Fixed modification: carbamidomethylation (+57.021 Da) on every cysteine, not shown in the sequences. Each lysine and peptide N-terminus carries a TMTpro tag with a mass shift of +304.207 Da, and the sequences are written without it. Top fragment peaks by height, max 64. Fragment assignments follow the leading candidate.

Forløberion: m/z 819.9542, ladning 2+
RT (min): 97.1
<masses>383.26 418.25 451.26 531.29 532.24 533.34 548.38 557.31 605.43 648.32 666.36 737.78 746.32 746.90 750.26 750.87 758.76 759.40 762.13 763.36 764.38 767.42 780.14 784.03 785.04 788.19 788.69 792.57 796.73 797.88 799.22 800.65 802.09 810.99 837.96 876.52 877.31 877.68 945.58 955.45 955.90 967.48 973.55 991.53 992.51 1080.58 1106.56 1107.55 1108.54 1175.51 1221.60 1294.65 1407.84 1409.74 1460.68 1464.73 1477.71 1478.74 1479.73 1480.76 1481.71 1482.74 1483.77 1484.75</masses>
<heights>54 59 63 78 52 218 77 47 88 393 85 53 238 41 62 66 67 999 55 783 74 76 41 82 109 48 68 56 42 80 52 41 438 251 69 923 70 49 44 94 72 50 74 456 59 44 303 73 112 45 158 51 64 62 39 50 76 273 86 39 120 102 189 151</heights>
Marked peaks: 876.52 y8; 991.53 y9 +D; 1106.56 y10 +D; 1221.60 y11 +D; 418.25 b1 +L; 533.34 b2 +D; 648.32 b3 +D; 763.36 b4 +D; 967.48 b6 +GF; 1080.58 b7 +L; 1294.65 b9 +TL; 1407.84 b10 +I; 1464.73 b11 +G; 973.55 y9-H2O; 746.32 b4-NH3; 810.99 parent-H2O 2+; 764.38 b4 13C; 992.51 y9 13C; 1107.55 y10 13C
Candidate: LDDDGFLTLIGR
Match confidence: 0.99
PTMs: only the fixed ones | Chemical formula: C67[13C]7H120N16[15N]2O23 | Mass error: -0.7 ppm | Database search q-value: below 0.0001 | Protein's organism: Streptomyces formicae | Measured neutral mass: 1637.894 Da

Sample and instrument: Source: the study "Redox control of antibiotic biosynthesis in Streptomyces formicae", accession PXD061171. Sample from Streptomyces formicae. Sample conditions: material: whole-cell biomass; medium: SFM agar; time: 5 days growth. Protease for the digest: trypsin. The spectra come from Orbitrap Eclipse, and fragmentation was by CID. The fragment scans are low resolution (about ±0.5 m/z).